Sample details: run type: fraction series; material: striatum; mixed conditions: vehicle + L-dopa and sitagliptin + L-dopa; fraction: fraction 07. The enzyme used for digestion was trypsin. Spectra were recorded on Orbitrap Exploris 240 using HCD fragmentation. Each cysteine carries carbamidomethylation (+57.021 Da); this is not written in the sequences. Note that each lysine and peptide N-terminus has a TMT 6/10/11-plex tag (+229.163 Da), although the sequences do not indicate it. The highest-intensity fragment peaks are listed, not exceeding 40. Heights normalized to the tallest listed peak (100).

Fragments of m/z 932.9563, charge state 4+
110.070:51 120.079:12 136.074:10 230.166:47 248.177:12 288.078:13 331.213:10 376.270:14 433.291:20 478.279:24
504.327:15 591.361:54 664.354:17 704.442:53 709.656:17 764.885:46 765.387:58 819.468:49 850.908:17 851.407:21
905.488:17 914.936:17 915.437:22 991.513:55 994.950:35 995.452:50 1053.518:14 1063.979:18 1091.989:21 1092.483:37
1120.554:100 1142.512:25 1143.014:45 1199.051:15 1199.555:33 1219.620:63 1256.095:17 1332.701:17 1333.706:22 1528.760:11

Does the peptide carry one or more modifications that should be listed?
No.

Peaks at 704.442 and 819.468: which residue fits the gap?
Measured gap 115.026 versus residue mass 115.027: a match to aspartate (D).

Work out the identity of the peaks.
y1 376.270, y2 433.291, y3 504.327, y4 664.354, y8 1053.518, y12 1528.760, y12++ 764.885, y14++ 850.908, y15++ 914.936, y16++ 994.950, y18++ 1091.989, y19++ 1142.512, y20++ 1199.051, b1 331.213, b2 478.279, b3 591.361, b4 704.442, b5 819.468, b7 991.513, b8 1120.554, b9 1219.620, b10 1332.701, internal DGD 288.078, immonium H 110.070, immonium F 120.079, immonium Y 136.074, tag ion 230.166, y12++ isotope 765.387, y14++ isotope 851.407, y15++ isotope 915.437, y16++ isotope 995.452, y18++ isotope 1092.483, y19++ isotope 1143.014, y20++ isotope 1199.555, b10 isotope 1333.706

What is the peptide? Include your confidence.
TFLLDGDEVIITGHCQGDGYRVGFGQCAGK 99%

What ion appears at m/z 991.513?
Peak m/z 991.513 -> b7: the first 7 residues (TFLLDGD), charge 1+.